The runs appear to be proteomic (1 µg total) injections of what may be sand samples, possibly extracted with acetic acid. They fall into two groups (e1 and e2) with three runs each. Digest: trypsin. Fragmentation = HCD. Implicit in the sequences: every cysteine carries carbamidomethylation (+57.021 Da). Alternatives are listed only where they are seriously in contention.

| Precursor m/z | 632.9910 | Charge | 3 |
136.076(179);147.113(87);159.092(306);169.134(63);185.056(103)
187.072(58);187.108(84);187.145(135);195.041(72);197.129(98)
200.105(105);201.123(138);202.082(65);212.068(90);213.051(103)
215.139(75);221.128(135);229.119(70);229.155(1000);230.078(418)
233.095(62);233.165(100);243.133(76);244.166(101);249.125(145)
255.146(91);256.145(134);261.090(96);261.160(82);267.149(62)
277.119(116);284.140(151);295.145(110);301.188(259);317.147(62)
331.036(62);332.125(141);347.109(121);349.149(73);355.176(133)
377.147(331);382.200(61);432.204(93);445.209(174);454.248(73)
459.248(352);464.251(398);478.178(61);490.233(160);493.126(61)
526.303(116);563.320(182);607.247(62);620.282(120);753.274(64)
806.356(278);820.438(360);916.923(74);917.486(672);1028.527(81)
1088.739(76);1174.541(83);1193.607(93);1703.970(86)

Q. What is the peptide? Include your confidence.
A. DNFLLTFEPWAVYGPK, high

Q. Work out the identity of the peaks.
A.
ion	m/z
imm. Y	136.076
y1	147.113
imm. W	159.092
int(LT-CO)	187.145
int(LT-H2O)	197.129
a2	202.082
b2-H2O	212.068
b2-NH3	213.051
int(LT)	215.139
int(TF-CO)	221.128
b2	230.078
int(FL-CO)	233.165
y2	244.166
int(TF)	249.125
int(PW-CO)	256.145
int(FL)	261.160
int(FE)	277.119
int(PW)	284.140
y3	301.188
a3	349.149
int(PWA)	355.176
b3	377.147
int(PWAV)	454.248
y8^2	459.248
y4	464.251
b4	490.233
y5	563.320
y7	820.438
y8	917.486
y9-H2O	1028.527
y10	1193.607

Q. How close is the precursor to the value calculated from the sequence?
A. Computed m/z 632.9892, giving +2.8 ppm error.

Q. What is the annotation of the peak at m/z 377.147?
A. The m/z 377.147 peak is b3, meaning the first 3 residues (DNF), charge 1+.

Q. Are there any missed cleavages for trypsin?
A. None present.